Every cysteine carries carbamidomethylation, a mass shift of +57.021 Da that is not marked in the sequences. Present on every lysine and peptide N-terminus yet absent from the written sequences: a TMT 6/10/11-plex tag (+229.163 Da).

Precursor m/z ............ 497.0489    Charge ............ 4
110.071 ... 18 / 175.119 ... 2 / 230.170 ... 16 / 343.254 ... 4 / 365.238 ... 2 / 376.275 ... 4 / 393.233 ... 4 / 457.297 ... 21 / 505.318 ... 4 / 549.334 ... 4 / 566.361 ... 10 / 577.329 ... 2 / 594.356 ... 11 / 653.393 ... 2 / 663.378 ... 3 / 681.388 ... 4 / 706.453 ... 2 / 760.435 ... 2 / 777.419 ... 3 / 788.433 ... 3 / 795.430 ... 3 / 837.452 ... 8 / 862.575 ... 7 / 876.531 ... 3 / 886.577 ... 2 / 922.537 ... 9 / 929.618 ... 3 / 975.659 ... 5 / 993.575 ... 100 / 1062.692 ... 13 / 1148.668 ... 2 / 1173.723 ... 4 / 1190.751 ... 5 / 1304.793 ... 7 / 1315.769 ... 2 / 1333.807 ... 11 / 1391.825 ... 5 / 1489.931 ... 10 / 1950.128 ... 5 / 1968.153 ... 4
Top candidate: INHSNQSIKEK - 0.99
Formula: C78[13C]12H152N21[15N]3O25
Mass error: -0.5 ppm
Share of listed intensity explained: 46%
Bonds covered: 10 of 10
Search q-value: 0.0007
Taxon: Homo sapiens
Annotated peaks: 376.275 y1+, 505.318 y2+, 862.575 y3+, 975.659 y4+, 1062.692 y5+, 1190.751 y6+, 1304.793 y7+, 1391.825 y8+, 343.254 b1+, 457.297 b2+, 594.356 b3+, 681.388 b4+, 795.430 b5+, 1173.723 y6-NH3+, 577.329 b3-NH3+, 663.378 b4-H2O+, 777.419 b5-H2O+, 566.361 a3+, 653.393 a4+, 110.071 imm(H), 230.170 cleaved tag

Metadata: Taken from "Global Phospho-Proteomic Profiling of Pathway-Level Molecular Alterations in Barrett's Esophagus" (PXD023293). The specimen is from Homo sapiens. Recorded for this sample: material: esophageal biopsy; multiplexed: Barrett's esophagus, paired adjacent normal and non-Barrett's control biopsies. Proteins were subjected to digestion with trypsin. The instrument in this experiment was Q Exactive HF-X. Processing: isotope clusters collapsed and converted to charge 1; other peaks left as measured.